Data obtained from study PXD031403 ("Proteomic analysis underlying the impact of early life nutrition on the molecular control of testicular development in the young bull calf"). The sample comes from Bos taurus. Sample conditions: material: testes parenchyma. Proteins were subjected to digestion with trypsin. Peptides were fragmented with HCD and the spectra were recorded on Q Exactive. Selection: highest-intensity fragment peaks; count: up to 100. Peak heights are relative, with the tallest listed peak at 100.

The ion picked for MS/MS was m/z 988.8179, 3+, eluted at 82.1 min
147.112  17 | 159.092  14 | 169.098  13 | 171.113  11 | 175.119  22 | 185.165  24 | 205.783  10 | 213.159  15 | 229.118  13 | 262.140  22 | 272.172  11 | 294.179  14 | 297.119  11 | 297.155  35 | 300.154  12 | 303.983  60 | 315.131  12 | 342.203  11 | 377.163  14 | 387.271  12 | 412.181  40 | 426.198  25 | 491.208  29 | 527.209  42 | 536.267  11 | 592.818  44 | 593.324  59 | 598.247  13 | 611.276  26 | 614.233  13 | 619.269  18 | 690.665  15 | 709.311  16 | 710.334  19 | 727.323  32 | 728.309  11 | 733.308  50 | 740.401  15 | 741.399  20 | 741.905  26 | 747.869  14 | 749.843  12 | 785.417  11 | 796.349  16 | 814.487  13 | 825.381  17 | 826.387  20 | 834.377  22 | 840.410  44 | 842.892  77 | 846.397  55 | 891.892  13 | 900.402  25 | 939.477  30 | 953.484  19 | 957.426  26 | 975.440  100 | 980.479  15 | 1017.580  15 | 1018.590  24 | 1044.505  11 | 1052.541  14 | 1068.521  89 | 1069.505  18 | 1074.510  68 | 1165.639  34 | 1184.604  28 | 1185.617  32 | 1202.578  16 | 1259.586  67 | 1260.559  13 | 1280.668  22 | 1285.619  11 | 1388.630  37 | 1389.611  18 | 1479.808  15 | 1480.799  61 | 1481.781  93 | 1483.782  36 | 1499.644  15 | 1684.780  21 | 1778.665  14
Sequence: LVPAENDSILLDPAQEGQVELNQNDDK
Confidence in the match: confident
Other contenders: -
Theoretical neutral mass: 2963.4360 Da
Precursor mass error: -1.4 ppm
Backbone bonds with an ion: 17 of 26
Protein: TP53-binding protein 1 (TP53BP1, E1BDS6)
Position in protein: 553-579
Taxon: Bos taurus
Peak annotations: 147.112 is y1, 185.165 is a2, 213.159 is b2, 262.140 is y2, 297.119 is AEN-H2O internal, 297.155 is PAQ internal, 315.131 is AEN internal, 342.203 is LLD internal, 377.163 is y3, 412.181 is PAEN internal, 426.198 is PAQE internal, 491.208 is y4, 527.209 is PAEND internal, 611.276 is PAQEGQ internal, 619.269 is y5, 733.308 is y6, 749.843 is y13-H2O²⁺, 826.387 is b8, 834.377 is y15-NH3²⁺, 842.892 is y15²⁺, 846.397 is y7, 891.892 is y16-NH3²⁺, 900.402 is y16²⁺, 939.477 is b9, 957.426 is y8-H2O, 975.440 is y8, 1074.510 is y9, 1165.639 is b11, 1202.578 is y10, 1259.586 is y11, 1280.668 is b12, 1388.630 is y12, 1499.644 is y13-NH3, 1684.780 is y15